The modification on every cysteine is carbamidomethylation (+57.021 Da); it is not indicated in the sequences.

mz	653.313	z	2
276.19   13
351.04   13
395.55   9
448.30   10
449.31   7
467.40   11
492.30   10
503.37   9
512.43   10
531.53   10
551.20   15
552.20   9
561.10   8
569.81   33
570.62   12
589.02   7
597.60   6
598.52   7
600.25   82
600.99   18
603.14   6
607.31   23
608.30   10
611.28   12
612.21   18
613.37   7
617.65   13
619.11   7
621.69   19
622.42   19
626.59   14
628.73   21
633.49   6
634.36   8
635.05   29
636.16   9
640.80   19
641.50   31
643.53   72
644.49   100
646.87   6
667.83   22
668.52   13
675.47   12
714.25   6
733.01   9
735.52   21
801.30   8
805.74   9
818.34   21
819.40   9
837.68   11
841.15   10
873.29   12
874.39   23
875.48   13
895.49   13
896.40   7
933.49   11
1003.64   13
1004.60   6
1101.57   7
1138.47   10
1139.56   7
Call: unidentified

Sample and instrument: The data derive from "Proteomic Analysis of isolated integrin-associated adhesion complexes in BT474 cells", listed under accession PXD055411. This one is from Homo sapiens. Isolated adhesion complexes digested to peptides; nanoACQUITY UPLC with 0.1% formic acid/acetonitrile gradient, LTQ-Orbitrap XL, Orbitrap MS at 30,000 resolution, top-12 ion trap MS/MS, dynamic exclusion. Experimental condition: strain: BT474; material: isolated integrin-associated adhesion complexes. The fragment scans are low resolution (about ±0.5 m/z).